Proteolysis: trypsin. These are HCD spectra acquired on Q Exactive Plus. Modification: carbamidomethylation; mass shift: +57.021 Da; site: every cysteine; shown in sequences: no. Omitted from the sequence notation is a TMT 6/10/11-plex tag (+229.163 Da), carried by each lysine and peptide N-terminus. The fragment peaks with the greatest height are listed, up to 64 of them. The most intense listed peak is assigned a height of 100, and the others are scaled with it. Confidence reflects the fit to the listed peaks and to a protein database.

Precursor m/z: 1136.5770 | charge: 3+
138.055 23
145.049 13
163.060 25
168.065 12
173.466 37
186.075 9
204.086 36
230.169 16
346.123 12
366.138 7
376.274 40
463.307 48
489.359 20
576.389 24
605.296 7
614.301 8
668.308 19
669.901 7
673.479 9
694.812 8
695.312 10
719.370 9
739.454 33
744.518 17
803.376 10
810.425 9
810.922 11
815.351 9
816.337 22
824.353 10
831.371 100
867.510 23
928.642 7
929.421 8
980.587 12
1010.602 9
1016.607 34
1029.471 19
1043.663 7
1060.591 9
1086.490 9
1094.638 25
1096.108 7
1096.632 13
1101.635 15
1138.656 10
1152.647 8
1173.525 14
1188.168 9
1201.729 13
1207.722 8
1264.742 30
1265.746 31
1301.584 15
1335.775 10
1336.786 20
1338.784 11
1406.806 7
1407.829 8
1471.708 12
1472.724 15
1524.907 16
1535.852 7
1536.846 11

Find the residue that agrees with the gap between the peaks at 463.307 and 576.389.
Difference 113.082, in line with leucine or isoleucine (L/I) (residue mass 113.084).

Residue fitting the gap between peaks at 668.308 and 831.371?
The difference is 163.063, which corresponds to tyrosine (Y), residue mass 163.063.

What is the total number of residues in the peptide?
It contains 26 residues.

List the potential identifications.
#1 MCFYPTGSQSEELIEAAGLNLQYISK [confident]

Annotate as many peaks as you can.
{"tag ion": 230.169, "int. SEE": 346.123, "y1": 376.274, "y2": 463.307, "y3": 576.389, "b3": 668.308, "y4": 739.454, "a4": 803.376, "b4": 831.371, "y5": 867.510, "y6": 980.587, "b6": 1029.471, "b7": 1086.490, "y7": 1094.638, "b8": 1173.525, "y8": 1207.722, "y9": 1264.742, "y9 M+1": 1265.746, "b9": 1301.584, "y10": 1335.775, "y11": 1406.806, "y12": 1535.852, "y12 M+1": 1536.846}

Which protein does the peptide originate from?
Ribose-5-phosphate isomerase (CTHT_0031680, G0S4N8, Chaetomium thermophilum), residues 68 to 93.